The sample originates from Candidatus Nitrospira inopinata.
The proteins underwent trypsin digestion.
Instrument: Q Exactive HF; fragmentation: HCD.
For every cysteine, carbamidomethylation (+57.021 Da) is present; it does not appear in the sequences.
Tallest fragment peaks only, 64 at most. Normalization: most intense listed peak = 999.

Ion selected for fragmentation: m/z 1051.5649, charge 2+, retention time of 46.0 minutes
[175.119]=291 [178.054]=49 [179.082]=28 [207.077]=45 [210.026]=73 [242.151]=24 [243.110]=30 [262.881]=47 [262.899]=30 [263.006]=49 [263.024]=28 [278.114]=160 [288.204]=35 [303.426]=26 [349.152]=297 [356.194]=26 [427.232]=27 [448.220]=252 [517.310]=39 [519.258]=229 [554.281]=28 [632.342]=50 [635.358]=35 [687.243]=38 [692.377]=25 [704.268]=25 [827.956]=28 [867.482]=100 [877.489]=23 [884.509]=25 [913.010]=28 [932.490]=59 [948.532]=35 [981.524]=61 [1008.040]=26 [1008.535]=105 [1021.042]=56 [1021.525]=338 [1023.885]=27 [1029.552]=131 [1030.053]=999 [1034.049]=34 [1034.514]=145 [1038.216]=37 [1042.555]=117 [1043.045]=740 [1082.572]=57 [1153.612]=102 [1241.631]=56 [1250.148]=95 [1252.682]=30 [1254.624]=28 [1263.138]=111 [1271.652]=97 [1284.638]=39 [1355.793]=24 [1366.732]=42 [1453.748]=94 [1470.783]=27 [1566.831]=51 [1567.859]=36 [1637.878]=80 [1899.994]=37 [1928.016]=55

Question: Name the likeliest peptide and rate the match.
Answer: (carb)-YAAVALSNVATNPNRTQLR, probability 0.90

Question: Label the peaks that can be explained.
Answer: 175.119 y1+, 288.204 y2+, 517.310 y4+, 884.509 y7+, 635.358 y11++, 692.377 y12++, 1470.783 y13+, 827.956 y15++, 877.489 y16++, 913.010 y17++, 948.532 y18++, 207.077 b1+, 278.114 b2+, 349.152 b3+, 448.220 b4+, 519.258 b5+, 632.342 b6+, 932.490 b9+, 1928.016 b18+, 867.482 y7-NH3+, 981.524 y8-NH3+, 1082.572 y9-NH3+, 1153.612 y10-NH3+, 1252.682 y11-NH3+, 1366.732 y12-NH3+, 1453.748 y13-NH3+, 1566.831 y14-NH3+, 1637.878 y15-NH3+, 179.082 a1+, 1042.555 parent-H2O++, 1043.045 parent-NH3++, 242.151 internal-QL

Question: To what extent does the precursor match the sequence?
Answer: Theoretical m/z 1051.5587; mass error +5.9 ppm.

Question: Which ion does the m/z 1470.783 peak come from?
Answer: The annotation at m/z 1470.783 is y13+, which stands for the last 13 residues (SNVATNPNRTQLR), charge 1+.